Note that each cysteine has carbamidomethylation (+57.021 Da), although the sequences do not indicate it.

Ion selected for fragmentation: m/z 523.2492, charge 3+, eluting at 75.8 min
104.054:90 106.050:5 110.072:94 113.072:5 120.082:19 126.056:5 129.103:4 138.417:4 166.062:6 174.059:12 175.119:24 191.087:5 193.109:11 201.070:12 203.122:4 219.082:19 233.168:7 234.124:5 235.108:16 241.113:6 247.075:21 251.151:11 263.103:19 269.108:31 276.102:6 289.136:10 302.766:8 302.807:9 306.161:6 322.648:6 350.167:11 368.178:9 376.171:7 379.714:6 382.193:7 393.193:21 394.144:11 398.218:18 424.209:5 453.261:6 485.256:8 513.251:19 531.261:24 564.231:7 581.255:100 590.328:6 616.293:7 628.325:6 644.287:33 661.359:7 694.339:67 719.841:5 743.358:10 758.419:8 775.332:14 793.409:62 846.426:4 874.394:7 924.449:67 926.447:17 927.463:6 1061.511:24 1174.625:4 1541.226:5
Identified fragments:
175.119 → y1+ +R
306.161 → y2+ +M
393.193 → y3+ +S
581.255 → y5+ +GM
694.339 → y6+ +I
793.409 → y7+ +V
924.449 → y8+ +M
1061.511 → y9+ +H
531.261 → y9++
247.075 → b2+ +MD
394.144 → b3+ +F
644.287 → b5+ +IH
322.648 → b5++
775.332 → b6+ +M
874.394 → b7+ +V
289.136 → y2-NH3+
376.171 → y3-NH3+
564.231 → y5-NH3+
219.082 → a2+
616.293 → a5+
235.108 → internal DF-CO
241.113 → internal HM-CO
251.151 → internal IH
263.103 → internal DF
269.108 → internal HM
276.102 → internal GMS
368.178 → internal HMV
382.193 → internal IHM
398.218 → internal FIH
513.251 → internal DFIH
104.054 → imm(M)
110.072 → imm(H)
120.082 → imm(F)
Proposed peptide: MDFIHMVIGMSMR
Certainty: confident
Chemical formula: C67H110N18O17S4
Theoretical neutral mass: 1566.7179 Da
Backbone bonds with an ion: 10 of 12
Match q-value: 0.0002

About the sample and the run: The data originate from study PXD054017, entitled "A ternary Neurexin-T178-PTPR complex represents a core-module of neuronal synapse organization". The study's record names Mus musculus and Rattus norvegicus. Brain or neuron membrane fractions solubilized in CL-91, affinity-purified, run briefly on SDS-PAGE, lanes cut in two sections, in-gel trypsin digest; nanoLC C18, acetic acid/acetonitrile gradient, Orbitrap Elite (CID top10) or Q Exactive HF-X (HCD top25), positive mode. The protease here was trypsin. Ion dissociation was performed by HCD.